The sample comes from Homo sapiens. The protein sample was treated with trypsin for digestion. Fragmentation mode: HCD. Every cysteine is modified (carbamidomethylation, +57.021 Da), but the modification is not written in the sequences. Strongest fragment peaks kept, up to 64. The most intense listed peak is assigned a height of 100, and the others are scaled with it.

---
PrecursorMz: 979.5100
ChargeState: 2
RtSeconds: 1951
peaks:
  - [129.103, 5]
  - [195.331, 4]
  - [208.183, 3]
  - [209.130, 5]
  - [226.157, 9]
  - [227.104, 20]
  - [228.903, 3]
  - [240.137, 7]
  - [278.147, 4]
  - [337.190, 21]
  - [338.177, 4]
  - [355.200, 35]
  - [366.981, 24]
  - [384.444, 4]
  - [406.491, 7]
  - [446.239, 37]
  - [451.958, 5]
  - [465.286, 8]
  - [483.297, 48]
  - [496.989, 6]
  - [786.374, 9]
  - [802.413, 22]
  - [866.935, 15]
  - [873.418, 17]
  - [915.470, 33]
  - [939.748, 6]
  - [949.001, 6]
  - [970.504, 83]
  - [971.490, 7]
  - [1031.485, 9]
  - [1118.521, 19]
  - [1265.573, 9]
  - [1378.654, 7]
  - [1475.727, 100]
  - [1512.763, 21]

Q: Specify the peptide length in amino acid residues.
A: Residue count: 18.

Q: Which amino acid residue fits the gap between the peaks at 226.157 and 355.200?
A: A residue mass of 129.043, that of glutamate (E), matches the observed gap of 129.043.

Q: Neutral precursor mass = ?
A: Neutral mass = 2 × (m/z − 1.00728) = 1957.005 Da.

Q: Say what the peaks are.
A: 209.130: b2-NH3, 226.157: b2, 227.104: int. PE, 337.190: b3-H2O, 338.177: b3-NH3, 355.200: b3, 446.239: y4, 465.286: b4-H2O, 483.297: b4, 786.374: y7, 802.413: y15²⁺, 866.935: y16²⁺, 873.418: y8, 915.470: y17²⁺, 970.504: prec-H2O²⁺, 1031.485: y10, 1118.521: y11, 1265.573: y12, 1378.654: y13, 1475.727: y14, 1512.763: b14

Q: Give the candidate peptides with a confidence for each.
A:
1. KPEKPLFSSASPQDSSPR | 0.99